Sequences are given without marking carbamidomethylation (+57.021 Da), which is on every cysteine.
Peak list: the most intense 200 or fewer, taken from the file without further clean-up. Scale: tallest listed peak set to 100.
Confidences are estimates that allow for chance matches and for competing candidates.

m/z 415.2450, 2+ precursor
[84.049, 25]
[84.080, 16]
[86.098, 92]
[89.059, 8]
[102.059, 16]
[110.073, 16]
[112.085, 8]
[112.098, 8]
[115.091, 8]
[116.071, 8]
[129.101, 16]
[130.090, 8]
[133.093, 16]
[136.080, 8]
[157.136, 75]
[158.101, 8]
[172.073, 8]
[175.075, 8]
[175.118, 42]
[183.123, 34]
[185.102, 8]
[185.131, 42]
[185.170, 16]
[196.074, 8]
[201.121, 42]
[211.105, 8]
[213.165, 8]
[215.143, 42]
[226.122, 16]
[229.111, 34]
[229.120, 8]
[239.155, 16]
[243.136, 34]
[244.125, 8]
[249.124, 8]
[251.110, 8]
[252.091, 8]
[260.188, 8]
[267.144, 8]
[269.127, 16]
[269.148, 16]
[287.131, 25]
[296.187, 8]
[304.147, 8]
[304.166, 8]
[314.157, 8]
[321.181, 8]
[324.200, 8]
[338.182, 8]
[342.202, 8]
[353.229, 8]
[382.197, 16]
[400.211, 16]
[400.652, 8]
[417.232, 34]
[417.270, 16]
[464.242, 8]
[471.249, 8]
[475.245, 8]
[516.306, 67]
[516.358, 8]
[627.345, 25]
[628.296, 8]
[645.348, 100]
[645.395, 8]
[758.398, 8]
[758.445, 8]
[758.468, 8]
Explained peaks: [(175.118, "y1 +R"), (304.166, "y2 +E"), (417.232, "y3 +L"), (516.306, "y4 +V"), (645.348, "y5 +E"), (758.445, "y6 +L"), (185.131, "b2 +AL"), (314.157, "b3 +E"), (287.131, "y2-NH3"), (400.211, "y3-NH3"), (627.345, "y5-H2O"), (157.136, "a2"), (201.121, "int. EV-CO"), (211.105, "int. EV-H2O"), (229.120, "int. EV"), (243.136, "int. LE"), (342.202, "int. LEV"), (471.249, "int. EVLE"), (86.098, "Imm-L/I"), (112.085, "Imm-R-NH3")]
Best candidate: ALEVLER
Match probability: 0.99
Chemical formula: C36H64N10O12
Calculated monoisotopic mass: 828.4705 Da
Precursor error: +5.9 ppm
Explained intensity: 53%
Backbone bonds with an ion: 6 of 6
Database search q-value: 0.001
From protein: Ribosomal RNA small subunit methyltransferase I (rsmI, P56204)
Position in protein: 19-25
Residues whose order the peaks leave open: none

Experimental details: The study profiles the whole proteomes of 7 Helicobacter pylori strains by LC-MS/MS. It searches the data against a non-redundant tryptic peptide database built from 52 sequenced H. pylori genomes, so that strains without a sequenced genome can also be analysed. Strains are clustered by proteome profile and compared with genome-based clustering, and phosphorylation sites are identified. Conditions of this sample: organism: Helicobacter pylori. Digestion: trypsin.